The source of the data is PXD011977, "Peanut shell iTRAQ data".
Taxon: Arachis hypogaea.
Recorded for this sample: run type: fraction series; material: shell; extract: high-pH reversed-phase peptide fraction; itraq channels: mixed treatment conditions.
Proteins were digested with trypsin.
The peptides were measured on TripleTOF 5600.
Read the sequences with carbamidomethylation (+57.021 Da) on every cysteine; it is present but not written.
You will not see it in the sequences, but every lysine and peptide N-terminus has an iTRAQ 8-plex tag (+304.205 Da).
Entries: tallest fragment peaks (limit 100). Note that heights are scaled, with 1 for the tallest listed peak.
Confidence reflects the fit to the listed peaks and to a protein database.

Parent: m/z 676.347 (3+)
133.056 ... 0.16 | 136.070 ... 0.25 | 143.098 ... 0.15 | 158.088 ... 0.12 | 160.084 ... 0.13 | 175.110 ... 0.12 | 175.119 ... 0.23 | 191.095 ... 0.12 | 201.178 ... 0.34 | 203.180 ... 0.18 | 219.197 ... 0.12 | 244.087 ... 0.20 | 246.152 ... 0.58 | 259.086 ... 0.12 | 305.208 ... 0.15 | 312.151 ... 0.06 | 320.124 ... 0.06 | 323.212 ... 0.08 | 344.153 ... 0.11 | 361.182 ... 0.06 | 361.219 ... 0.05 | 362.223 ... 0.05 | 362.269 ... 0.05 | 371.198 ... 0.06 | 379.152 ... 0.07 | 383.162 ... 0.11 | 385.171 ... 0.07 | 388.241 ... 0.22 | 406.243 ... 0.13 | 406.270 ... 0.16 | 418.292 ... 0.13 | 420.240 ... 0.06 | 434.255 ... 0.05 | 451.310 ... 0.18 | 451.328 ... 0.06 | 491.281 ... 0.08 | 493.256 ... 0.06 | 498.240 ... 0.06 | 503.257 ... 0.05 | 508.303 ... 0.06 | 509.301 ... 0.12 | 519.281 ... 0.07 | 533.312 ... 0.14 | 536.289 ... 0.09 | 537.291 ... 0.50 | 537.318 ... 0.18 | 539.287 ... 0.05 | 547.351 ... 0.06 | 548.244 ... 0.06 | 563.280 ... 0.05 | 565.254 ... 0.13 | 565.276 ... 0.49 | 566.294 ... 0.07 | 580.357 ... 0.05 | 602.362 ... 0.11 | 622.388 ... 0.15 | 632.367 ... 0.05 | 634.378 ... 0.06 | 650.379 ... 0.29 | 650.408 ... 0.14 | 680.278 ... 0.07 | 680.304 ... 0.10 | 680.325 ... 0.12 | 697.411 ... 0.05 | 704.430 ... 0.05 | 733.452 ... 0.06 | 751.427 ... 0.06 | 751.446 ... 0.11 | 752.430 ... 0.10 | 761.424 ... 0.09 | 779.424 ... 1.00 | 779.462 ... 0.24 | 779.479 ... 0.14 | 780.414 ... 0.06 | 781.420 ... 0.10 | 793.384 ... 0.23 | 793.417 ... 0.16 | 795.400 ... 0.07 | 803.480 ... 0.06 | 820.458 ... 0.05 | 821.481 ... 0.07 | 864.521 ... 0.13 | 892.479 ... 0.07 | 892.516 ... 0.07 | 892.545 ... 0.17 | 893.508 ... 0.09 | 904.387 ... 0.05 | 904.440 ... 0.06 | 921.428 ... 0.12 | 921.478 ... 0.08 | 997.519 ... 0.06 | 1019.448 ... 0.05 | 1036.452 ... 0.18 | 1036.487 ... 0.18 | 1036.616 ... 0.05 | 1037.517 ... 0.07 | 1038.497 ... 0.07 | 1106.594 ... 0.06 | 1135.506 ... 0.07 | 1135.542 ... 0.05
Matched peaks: 175.119: y1, 246.152: y2, 361.182: y3, 565.276: y5, 680.304: y6, 793.384: y7, 921.428: y8, 1036.487: y9, 1135.542: y10, 537.291: b2, 650.379: b3, 779.424: b4, 892.516: b5, 1106.594: b7, 344.153: y3-NH3, 548.244: y5-NH3, 1019.448: y9-NH3, 680.325: y12-H2O^2+, 519.281: b2-H2O, 632.367: b3-H2O, 761.424: b4-H2O, 509.301: a2, 622.388: a3, 751.427: a4, 864.521: a5, 320.124: internal-DGF
Suggested sequence: TMLEIVN(+0.98)QLDGFDAR - probable; alternatively TMLEIVNQ(+0.98)LDGFDAR - unlikely
The site of the modification is ambiguous.
Modifications: deamidation on N7 | Theoretical neutral mass: 2026.0348 Da | Share of listed intensity explained: 40% | Bond coverage: 12 of 14 | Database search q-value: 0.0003 | Precursor neutral mass: 2026.019 Da | Residues whose order the peaks leave open: T1-M2, G11-F12